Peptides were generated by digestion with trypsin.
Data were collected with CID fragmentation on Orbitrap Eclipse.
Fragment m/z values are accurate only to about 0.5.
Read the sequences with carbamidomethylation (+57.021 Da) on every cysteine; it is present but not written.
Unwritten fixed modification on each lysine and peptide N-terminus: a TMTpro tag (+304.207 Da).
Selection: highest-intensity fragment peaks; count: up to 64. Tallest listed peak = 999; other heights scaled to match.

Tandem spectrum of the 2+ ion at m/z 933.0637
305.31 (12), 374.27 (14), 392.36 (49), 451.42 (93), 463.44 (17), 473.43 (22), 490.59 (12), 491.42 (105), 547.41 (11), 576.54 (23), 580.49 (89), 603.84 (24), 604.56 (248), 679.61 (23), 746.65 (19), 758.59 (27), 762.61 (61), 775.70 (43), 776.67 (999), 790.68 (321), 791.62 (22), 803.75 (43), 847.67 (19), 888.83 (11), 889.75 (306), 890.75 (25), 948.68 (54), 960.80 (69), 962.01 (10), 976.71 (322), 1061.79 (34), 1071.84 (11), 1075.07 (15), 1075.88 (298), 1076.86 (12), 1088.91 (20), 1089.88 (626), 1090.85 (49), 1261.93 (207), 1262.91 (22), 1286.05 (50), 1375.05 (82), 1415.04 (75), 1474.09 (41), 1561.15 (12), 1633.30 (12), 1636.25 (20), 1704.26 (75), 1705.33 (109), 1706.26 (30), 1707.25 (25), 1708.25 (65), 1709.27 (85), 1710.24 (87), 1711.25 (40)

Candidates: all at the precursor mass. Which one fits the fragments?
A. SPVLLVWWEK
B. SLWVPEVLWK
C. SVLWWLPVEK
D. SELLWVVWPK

Candidate C, SVLWWLPVEK.

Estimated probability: 99%
Assigned peaks: 776.67 y4; 1089.88 b6; 976.71 b5; 790.68 b4; 889.75 y5; 1075.88 y6; 604.56 b3; 1261.93 y7; 491.42 b2; 451.42 y1; 580.49 y2; 1375.05 y8; 1415.04 b9; 762.61 a4; 948.68 a5; 1286.05 b8; 392.36 b1; 1090.85 b6 13C; 1474.09 y9; 1061.79 a6; 758.59 y4-H2O; 890.75 y5 13C; 576.54 a3; 679.61 y3; 473.43 b2-H2O; 791.62 b4 13C; 1262.91 y7 13C; 1076.86 y6 13C; 1071.84 b6-H2O